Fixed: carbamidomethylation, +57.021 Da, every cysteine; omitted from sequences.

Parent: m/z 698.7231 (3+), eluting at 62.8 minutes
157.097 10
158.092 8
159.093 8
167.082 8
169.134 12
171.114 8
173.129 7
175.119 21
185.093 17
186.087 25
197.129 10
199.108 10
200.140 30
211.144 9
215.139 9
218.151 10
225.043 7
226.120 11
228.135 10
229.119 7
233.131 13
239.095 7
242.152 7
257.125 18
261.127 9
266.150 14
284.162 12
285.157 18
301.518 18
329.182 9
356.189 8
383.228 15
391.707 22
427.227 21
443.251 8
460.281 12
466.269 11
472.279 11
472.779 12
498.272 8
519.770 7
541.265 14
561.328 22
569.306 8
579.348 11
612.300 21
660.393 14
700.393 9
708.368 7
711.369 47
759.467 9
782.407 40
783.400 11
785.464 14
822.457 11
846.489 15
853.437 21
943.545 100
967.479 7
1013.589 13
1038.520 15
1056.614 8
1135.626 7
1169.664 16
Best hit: DPGTVAAVAANALPSVVTIEAK
Match confidence: 0.90
Not ruled out: PDGTVAAVAANALPSVVTIEAK, 0.10
Two adjacent residues could be the other way round.
Monoisotopic mass: 2093.1368 Da | Error: +5.1 ppm | Matched intensity: 61% | Cleavages seen: 14 of 21 | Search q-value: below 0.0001 | From protein: Trypsin-like peptidase domain-containing protein (OGH68_18200, A0ABY6IAI2) | Position in protein: 203-224 | Species: Streptomyces peucetius
Annotation for the leading candidate: 943.545 is y(9); 711.369 is b(8); 782.407 is b(9); 200.140 is y(2)-H2O; 186.087 is AN internal; 561.328 is y(5); 853.437 is b(10); 612.300 is b(7); 257.125 is AAN internal; 185.093 is a(2); 383.228 is PSVV internal; 846.489 is y(8); 1038.520 is b(12); 541.265 is b(6); 660.393 is y(6); 266.150 is PSV-H2O internal; 284.162 is PSV internal; 460.281 is y(4); 472.779 is y(9)++ M+1; 472.279 is y(9)++; 197.129 is TI-H2O internal; 218.151 is y(2); 759.467 is y(7); 211.144 is LP internal; 215.139 is TI internal; 329.182 is y(3)-H2O; 443.251 is y(4)-NH3; 158.092 is AN-CO internal; 1056.614 is y(10); 171.114 is VA internal; 967.479 is b(11); 242.152 is VAA internal

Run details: The biological source of the sample is Streptomyces peucetius subsp. caesius. Protein digestion was performed with trypsin. Fragmentation: HCD; instrument: Q Exactive HF.